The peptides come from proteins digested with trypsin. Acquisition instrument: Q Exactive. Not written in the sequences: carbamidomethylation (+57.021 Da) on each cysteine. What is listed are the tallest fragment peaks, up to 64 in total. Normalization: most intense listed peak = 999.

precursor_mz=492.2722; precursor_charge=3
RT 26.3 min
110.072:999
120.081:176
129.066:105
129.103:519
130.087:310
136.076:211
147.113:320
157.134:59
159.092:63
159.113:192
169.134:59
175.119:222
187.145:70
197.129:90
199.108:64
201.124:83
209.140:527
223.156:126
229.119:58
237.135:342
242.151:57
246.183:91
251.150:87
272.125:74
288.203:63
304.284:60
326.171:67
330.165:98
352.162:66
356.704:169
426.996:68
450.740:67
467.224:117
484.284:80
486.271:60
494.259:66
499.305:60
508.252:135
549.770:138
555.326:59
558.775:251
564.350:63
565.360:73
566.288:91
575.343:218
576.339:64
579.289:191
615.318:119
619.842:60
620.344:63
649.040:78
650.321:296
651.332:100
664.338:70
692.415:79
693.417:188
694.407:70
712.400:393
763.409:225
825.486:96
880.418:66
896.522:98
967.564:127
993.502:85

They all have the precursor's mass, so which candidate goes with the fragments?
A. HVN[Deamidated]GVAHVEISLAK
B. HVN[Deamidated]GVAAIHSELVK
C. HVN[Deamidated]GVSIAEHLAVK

B

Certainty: 0.99
Annotated peaks:
147.113  y1
246.183  y2
575.343  y5
712.400  y6
356.704  y6++
825.486  y7
896.522  y8
967.564  y9
484.284  y9++
619.842  y12++
237.135  b2
352.162  b3
508.252  b5
579.289  b6
650.321  b7
763.409  b8
450.740  b9++
494.259  b10++
558.775  b11++
615.318  b12++
129.103  y1-H2O
130.087  y1-NH3
549.770  b11-H2O++
209.140  a2
486.271  p-H2O+++
223.156  internal-IH-CO
242.151  internal-VAA
251.150  internal-IH
272.125  internal-VN[Deamidated]G
330.165  internal-SEL
467.224  internal-IHSE
110.072  Imm-H
620.344  y12++ isotope